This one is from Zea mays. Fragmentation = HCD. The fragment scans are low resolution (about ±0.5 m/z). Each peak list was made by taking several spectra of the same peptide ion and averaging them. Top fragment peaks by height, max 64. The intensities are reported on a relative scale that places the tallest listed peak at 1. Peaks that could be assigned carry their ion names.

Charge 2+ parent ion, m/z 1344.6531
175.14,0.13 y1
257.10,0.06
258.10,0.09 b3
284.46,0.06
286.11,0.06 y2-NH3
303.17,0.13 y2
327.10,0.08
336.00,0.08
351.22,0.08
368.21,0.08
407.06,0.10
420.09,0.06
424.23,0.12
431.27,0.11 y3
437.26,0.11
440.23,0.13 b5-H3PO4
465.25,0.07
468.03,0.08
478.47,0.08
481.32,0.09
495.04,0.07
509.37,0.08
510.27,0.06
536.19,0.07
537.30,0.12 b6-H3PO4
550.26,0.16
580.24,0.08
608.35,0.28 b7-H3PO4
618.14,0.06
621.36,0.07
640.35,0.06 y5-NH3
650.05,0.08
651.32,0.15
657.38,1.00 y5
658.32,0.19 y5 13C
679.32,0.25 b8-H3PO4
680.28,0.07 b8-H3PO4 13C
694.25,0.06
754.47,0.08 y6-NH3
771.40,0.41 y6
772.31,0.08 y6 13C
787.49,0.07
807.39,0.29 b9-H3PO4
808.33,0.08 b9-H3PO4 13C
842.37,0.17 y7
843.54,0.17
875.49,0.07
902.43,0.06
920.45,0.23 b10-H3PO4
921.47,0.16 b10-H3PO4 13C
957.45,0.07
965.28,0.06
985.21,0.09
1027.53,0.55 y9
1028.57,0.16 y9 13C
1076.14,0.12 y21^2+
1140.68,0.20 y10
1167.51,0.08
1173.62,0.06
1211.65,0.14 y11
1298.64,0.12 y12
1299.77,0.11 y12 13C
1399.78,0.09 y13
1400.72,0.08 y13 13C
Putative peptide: DAALS[+79.9663]PAAQIGTLTSALANANPEQQR
How sure: 0.45
Not ruled out: DAALSPAAQIGT[+79.9663]LTSALANANPEQQR, 0.45; DAALSPAAQIGTLT[+79.9663]SALANANPEQQR, 0.05